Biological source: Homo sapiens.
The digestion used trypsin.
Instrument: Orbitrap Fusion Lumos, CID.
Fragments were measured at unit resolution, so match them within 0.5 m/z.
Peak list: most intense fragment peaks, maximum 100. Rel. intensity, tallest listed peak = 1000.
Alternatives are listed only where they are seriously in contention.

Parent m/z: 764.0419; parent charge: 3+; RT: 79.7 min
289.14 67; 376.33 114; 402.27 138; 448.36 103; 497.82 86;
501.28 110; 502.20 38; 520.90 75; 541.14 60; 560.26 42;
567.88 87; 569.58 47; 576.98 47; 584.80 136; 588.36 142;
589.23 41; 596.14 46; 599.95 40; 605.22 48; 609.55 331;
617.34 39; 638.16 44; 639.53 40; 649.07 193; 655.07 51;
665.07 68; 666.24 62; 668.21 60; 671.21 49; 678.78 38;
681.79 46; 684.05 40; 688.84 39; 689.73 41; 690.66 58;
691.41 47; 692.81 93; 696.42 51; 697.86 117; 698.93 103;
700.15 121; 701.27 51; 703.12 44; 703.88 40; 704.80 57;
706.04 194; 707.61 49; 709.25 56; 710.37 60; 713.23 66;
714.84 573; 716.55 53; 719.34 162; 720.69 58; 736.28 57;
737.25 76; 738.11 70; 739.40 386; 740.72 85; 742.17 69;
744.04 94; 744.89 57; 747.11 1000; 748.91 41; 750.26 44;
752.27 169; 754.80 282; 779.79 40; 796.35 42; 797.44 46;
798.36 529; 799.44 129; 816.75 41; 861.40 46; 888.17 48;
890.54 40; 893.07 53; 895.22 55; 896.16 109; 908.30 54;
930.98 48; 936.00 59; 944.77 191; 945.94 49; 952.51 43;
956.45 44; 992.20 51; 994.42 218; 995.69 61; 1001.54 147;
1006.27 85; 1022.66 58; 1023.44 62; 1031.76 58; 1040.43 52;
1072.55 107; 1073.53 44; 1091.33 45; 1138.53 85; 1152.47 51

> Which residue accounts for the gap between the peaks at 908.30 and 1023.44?
The peaks are 115.14 apart, matching aspartate (D) with residue mass 115.03.

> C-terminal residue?
Arginine, symbol R.

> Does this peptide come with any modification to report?
Yes, report a TMT 6/10/11-plex tag on the N-terminus and phosphorylation on T13.

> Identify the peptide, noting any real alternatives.
(tmt)-AESAPLPVSADDT(ph)PEVLNR
Confidence: 0.99

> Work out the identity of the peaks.
289.14 y2; 402.27 y3; 501.28 y4; 908.30 y7; 1023.44 y8; 1138.53 y9; 649.07 y11++; 747.11 y13++; 588.36 b4; 798.36 b6; 448.36 b7++; 994.42 b8; 497.82 b8++; 1152.47 b10; 944.77 b16++; 1001.54 b17++; 1040.43 y9-H3PO4; 697.86 y13-H3PO4++; 567.88 b10-H2O++; 896.16 b16-H3PO4++; 502.20 y4 13C; 589.23 b4 13C; 799.44 b6 13C

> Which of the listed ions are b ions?
b4, b6, b7, b8, b10, b16 and b17.

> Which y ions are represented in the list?
y2, y3, y4, y7, y8, y9, y11 and y13.